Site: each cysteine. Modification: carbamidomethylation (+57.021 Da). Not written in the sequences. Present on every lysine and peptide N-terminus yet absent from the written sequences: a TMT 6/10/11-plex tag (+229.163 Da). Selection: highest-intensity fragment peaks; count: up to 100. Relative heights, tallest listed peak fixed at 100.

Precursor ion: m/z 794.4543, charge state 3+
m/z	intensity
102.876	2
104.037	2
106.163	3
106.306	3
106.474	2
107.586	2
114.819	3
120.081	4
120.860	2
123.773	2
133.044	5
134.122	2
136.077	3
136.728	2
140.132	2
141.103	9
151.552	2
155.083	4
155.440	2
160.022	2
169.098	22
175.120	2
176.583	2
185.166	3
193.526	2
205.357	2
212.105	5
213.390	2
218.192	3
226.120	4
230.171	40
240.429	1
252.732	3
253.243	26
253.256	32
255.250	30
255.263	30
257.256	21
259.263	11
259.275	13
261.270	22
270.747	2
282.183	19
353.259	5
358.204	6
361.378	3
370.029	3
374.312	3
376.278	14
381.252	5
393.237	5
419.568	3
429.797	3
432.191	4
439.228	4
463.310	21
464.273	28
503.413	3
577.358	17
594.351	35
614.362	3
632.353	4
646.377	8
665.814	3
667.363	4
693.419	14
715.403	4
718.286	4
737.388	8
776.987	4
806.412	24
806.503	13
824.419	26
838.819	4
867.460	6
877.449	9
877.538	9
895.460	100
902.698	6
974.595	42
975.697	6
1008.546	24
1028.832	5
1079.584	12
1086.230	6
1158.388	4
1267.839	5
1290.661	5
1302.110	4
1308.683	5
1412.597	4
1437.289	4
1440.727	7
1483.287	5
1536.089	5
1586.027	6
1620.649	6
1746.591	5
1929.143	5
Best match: YAICSAIAATGVPALVMSK
Conf.: 99%
Formula: C101[13C]8H183N23[15N]2O29S2
Intensity explained: 55%
Backbone bonds with an ion: 16 of 18
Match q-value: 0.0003
Precursor neutral mass: 2380.341 Da
Order taken from the database: A9-G11
Fragment matches: immonium C(cam) = 133.044 | immonium Y = 136.077 | int(PA-28) = 141.103 | int(PA) = 169.098 | tag ion = 230.171 | int(PAL) = 282.183 | y1 = 376.278 | int(VPAL) = 381.252 | b1 = 393.237 | int(AICS) = 432.191 | y2 = 463.310 | b2 = 464.273 | b3 = 577.358 | y3 = 594.351 | y4 = 693.419 | b4 = 737.388 | b5-18 = 806.412 | y5 = 806.503 | b5 = 824.419 | a6 = 867.460 | b6-18 = 877.449 | y6 = 877.538 | b6 = 895.460 | y7 = 974.595 | b7 = 1008.546 | b8 = 1079.584 | b11 = 1308.683

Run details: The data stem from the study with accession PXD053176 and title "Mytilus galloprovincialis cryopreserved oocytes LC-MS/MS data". Material from Mytilus galloprovincialis was analysed. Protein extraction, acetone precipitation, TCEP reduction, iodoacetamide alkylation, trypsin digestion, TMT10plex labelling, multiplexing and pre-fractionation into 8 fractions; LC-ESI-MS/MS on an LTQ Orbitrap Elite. Conditions of this sample: material: oocytes; multiplexed conditions: seawater control, DMSO 1.5 M, ethylene glycol 1.5 M, each cryoprotectant with flash freezing or monitored slow freezing; fraction: 8. Enzyme: trypsin. The instrument used was LTQ Orbitrap Elite.